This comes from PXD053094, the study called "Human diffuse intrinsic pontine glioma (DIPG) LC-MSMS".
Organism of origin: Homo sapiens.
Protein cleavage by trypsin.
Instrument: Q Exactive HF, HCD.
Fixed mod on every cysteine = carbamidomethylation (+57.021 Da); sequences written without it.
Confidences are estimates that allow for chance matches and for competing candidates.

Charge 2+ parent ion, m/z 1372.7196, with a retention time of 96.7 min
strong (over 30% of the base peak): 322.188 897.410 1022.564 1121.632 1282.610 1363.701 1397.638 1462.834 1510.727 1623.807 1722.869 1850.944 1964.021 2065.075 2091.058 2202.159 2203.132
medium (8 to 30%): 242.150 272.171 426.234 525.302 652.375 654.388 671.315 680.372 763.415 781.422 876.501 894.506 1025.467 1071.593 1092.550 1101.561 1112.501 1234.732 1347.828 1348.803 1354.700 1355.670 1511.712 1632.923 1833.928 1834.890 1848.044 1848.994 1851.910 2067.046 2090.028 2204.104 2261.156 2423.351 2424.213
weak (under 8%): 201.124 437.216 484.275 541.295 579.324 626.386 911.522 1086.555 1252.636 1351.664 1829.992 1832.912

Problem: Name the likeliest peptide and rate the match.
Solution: {"LQTTVHTLQVIIDGLSQPESFDFR": 0.99}

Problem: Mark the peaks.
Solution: 322.188 (y_2), 437.216 (y_3), 671.315 (y_5), 897.410 (y_7), 1025.467 (y_8), 1112.501 (y_9), 1282.610 (y_11), 1397.638 (y_12), 1510.727 (y_13), 1623.807 (y_14), 1722.869 (y_15), 1850.944 (y_16), 1964.021 (y_17), 2065.075 (y_18), 2202.159 (y_19), 1101.561 (y_19(2+)), 242.150 (b_2), 680.372 (b_6), 781.422 (b_7), 894.506 (b_8), 1022.564 (b_9), 1121.632 (b_10), 1234.732 (b_11), 1462.834 (b_13), 1632.923 (b_15), 1848.044 (b_17), 1832.912 (y_16-H2O), 1833.928 (y_16-NH3), 1092.550 (y_19-H2O(2+)), 426.234 (b_4-H2O), 525.302 (b_5-H2O), 763.415 (b_7-H2O), 876.501 (b_8-H2O), 1829.992 (b_17-H2O), 652.375 (a_6), 1363.701 (parent-H2O(2+)), 201.124 (TV internal)

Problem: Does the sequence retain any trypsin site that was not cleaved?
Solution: No missed sites.

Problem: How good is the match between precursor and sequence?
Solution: Calculated m/z 1372.7163 implies an error of +2.4 ppm.